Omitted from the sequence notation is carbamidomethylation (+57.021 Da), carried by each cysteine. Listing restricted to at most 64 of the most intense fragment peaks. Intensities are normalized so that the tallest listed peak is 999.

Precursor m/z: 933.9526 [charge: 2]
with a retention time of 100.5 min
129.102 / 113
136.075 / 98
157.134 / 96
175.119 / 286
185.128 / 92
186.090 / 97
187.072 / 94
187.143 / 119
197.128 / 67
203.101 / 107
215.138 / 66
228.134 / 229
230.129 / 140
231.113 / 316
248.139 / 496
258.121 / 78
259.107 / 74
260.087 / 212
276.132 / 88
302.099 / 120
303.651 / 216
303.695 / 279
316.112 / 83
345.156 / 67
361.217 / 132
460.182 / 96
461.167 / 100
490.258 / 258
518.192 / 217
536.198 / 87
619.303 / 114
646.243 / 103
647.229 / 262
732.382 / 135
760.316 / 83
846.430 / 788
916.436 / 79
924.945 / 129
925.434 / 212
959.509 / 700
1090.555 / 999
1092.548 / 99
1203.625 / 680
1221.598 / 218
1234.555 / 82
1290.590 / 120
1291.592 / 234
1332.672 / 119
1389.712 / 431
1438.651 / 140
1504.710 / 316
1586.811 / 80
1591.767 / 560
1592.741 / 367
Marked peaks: 175.119 is y1 | 187.072 is internal-GE | 228.134 is internal-IN | 248.139 is a2 | 258.121 is b2-18 | 259.107 is b2-17 | 260.087 is internal-SDG | 276.132 is b2 | 345.156 is b3-18 | 361.217 is y3 | 460.182 is b4-18 | 461.167 is b4-17 | 490.258 is y4 | 518.192 is b5-17 | 619.303 is y5 | 646.243 is b6-18 | 647.229 is b6-17 | 732.382 is y6 | 760.316 is b7-17 | 846.430 is y7 | 924.945 is precursor-18^2+ | 925.434 is precursor-17^2+ | 959.509 is y8 | 1090.555 is y9 | 1203.625 is y10 | 1332.672 is y11 | 1389.712 is y12 | 1504.710 is y13 | 1591.767 is y14
Shortlist:
1. QFSDGEIMINIEESVR (confidence 0.99)
Mods: none
Molecular formula: C79H127N21O29S
Monoisotopic mass: 1865.8829 Da
Mass error: +4.1 ppm
Explained intensity: 70%
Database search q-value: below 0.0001
Source protein: Putative ribose-phosphate pyrophosphokinase 2 (prs2, Q8DU94)

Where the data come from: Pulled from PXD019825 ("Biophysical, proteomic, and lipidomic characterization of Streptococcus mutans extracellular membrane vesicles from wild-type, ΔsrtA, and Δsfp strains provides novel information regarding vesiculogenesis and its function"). The biological material was derived from Streptococcus mutans serotype C. Conditions of this sample: material: cytoplasmic membrane; medium: Terleckyj defined medium; genotype: wild type. The digestion used trypsin. Acquisition instrument: Q Exactive HF.